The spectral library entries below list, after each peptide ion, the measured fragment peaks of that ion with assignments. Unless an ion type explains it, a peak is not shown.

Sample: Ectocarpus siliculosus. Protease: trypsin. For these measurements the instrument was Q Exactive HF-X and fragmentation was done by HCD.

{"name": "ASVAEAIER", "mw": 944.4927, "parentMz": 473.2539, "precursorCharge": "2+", "mzs": [72.082, 84.045, 86.097, 102.055, 131.082, 159.077, 175.119, 240.134, 258.145, 488.285, 617.326, 688.364], "intensities": [100, 13, 56, 12, 14, 17, 40, 21, 14, 15, 22, 42], "ion": ["Imm-V", "Imm-E-H2O", "Imm-L/I", "Imm-E", "a2", "b2", "y1", "b3-H2O", "b3", "y4", "y5", "y6"]}
Confidence: 0.99

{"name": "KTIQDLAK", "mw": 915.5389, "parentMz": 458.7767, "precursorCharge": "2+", "mzs": [74.061, 84.045, 84.081, 86.097, 129.103, 130.087, 147.113, 218.151, 450.266, 687.403, 788.451], "intensities": [22, 8, 78, 43, 100, 19, 37, 10, 13, 11, 11], "ion": ["Imm-T", "Imm-Q-NH3", "Imm-K-NH3", "Imm-L/I", "y1-H2O", "y1-NH3", "y1", "y2", "parent-NH3 2+", "y6", "y7"]}
Confidence: 0.99